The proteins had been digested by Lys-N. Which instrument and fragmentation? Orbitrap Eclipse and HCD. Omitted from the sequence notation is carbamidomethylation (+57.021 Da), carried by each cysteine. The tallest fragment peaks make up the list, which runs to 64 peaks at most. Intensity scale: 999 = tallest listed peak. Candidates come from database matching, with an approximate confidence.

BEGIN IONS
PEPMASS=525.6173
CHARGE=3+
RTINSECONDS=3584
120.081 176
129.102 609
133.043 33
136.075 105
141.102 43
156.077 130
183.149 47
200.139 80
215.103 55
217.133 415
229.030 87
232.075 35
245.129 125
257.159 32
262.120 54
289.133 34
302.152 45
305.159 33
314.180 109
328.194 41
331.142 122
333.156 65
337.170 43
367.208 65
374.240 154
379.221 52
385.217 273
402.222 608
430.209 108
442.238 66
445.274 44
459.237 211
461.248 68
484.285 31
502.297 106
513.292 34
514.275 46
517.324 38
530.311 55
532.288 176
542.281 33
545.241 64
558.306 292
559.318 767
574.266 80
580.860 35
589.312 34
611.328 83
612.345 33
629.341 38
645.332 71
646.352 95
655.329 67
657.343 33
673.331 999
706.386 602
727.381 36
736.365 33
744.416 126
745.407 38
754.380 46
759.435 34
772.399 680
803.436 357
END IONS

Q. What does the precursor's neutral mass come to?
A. By the relation M = (m/z − 1.00728) × 3, M is 1573.830 Da.

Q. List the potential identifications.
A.
#1 KCAVVDVPFGGAKAGV | 99%

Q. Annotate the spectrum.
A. Imm-F at 120.081 | Imm-C(cam) at 133.043 | int. AK at 200.139 | int. VD at 215.103 | int. PF-CO at 217.133 | int. CA at 232.075 | int. PF at 245.129 | int. GAK at 257.159 | int. FGG at 262.120 | b2 at 289.133 | int. PFG at 302.152 | int. GGAK at 314.180 | int. GAKA at 328.194 | int. CAV at 331.142 | int. FGGA at 333.156 | b6++ at 337.170 | y4 at 374.240 | y9++ at 402.222 | int. CAVV at 430.209 | y5 at 445.274 | b4 at 459.237 | y6 at 502.297 | a5 at 530.311 | b5 at 558.306 | y7 at 559.318 | a6 at 645.332 | b6 at 673.331 | y8 at 706.386 | b7 at 772.399 | y9 at 803.436

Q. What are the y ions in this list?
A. y4, y5, y6, y7, y8 and y9.